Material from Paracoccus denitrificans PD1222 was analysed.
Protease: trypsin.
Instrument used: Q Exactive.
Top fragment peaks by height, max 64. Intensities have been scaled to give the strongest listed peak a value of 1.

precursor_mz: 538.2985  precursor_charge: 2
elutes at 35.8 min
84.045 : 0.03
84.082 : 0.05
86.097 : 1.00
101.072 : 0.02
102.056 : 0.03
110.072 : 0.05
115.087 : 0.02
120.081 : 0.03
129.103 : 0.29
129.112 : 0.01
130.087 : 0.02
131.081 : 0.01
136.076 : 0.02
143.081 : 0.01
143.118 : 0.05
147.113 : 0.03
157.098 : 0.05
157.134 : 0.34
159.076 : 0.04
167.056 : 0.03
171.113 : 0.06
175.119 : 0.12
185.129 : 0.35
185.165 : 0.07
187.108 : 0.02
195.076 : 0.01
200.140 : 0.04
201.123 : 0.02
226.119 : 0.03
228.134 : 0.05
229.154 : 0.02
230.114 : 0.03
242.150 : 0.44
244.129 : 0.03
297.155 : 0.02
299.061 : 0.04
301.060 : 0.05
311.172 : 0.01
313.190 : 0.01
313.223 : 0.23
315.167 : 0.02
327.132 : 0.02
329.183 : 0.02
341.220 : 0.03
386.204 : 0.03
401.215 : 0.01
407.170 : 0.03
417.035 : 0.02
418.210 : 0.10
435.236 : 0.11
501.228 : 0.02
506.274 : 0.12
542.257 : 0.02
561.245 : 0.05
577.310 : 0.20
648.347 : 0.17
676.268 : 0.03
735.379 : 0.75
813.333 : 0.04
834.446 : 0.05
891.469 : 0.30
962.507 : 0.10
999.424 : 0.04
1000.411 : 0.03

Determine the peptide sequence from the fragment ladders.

The precursor m/z of 538.2985 at charge 2+ translates to a neutral mass of 1074.582 Da.

Here is the y series, read from the C-terminus and starting from water plus a proton (19.018):
y1 175.119: +156.101 = R
y3 435.236: +260.117 = a gap, perhaps L/I + M(+15.99), or P + Y
y4 506.274: +71.038 = A
y5 577.310: +71.036 = A
y6 648.347: +71.037 = A
y7 735.379: +87.032 = S
y8 834.446: +99.067 = V
y9 891.469: +57.023 = G
y10 962.507: +71.038 = A
Subtracting the last y ion from MH+: 113.08 = L/I

For the b series, read from the N-terminus and start from a proton (1.007):
b2 185.129: +184.122 = a gap, perhaps A + L/I
b3 242.150: +57.021 = G
b4 341.220: +99.070 = V

Reading, N- to C-terminus: LAGVSAAA(260.117 Da)R (unresolved stretches are given as masses). Each L may be isoleucine.

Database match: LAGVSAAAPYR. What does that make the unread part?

PY accounts for the 260.117 gap (calc. 260.116).
Total: 1074.582 Da calculated, 1074.582 Da from the precursor.

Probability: 99%
Identified fragments: immonium L/I (86.097); AA-CO internal (115.087); GV-CO internal (129.103); immonium R (129.112); SA-CO internal (131.081); immonium Y (136.076); AA internal (143.081); GV internal (157.098); a2 (157.134); SA internal (159.076); y1 (175.119); b2 (185.129); VS internal (187.108); GVS-H2O internal (226.119); AGV internal (228.134); SAA internal (230.114); b3 (242.150); GVS internal (244.129); AAAP internal (311.172); a4 (313.223); AGVS internal (315.167); VSAA internal (329.183); b4 (341.220); y3-NH3 (418.210); y3 (435.236); y4 (506.274); y5 (577.310); y6 (648.347); y7 (735.379); y8 (834.446); y9 (891.469); y10 (962.507)